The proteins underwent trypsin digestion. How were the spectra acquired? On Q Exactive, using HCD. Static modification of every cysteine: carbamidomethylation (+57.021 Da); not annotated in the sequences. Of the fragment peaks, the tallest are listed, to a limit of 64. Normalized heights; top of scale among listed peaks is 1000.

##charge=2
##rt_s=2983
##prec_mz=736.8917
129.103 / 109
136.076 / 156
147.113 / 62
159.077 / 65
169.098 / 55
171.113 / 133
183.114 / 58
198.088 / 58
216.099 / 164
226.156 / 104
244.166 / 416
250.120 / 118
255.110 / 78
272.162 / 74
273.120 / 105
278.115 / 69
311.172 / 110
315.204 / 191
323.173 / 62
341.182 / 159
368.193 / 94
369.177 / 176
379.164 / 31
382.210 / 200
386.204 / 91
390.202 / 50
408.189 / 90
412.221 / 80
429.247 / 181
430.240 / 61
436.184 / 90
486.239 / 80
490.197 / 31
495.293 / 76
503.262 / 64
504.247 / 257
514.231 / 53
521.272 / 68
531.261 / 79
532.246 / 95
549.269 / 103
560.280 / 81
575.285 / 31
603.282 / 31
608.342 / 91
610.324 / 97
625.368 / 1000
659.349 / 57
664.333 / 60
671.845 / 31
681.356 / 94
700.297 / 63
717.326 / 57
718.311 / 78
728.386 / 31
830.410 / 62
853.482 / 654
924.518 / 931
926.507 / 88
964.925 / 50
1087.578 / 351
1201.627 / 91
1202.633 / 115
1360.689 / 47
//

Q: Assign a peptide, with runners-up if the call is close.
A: IGTNYADLPVNAPK, 0.99

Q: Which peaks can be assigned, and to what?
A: 129.103 y1-H2O | 136.076 Y immonium | 147.113 y1 | 159.077 internal GT | 169.098 internal AP | 171.113 b2 | 198.088 internal TN-H2O | 216.099 internal TN | 226.156 y2-H2O | 244.166 y2 | 250.120 internal NY-CO | 255.110 internal GTN-H2O | 272.162 b3 | 273.120 internal GTN | 278.115 internal NY | 311.172 internal PVN | 315.204 y3 | 368.193 b4-H2O | 369.177 b4-NH3 | 379.164 internal TNY | 382.210 internal PVNA | 386.204 b4 | 412.221 y4-NH3 | 429.247 y4 | 436.184 internal GTNY | 521.272 a5 | 531.261 b5-H2O | 532.246 b5-NH3 | 549.269 b5 | 603.282 b6-NH3 | 608.342 y6-NH3 | 625.368 y6 | 717.326 b7-H2O | 718.311 b7-NH3 | 728.386 prec-NH3^2 | 830.410 b8-H2O | 853.482 y8 | 924.518 y9 | 1087.578 y10 | 1201.627 y11 | 1202.633 y11 13C

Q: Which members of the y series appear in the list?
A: y1, y2, y3, y4, y6, y8, y9, y10 and y11.

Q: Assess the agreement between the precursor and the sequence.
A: m/z (calc) = 736.8908; error = +1.2 ppm.

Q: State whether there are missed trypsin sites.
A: Count: 0.

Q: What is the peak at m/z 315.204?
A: The signal at m/z 315.204 is annotated y3: the last 3 residues (APK), charge 1+.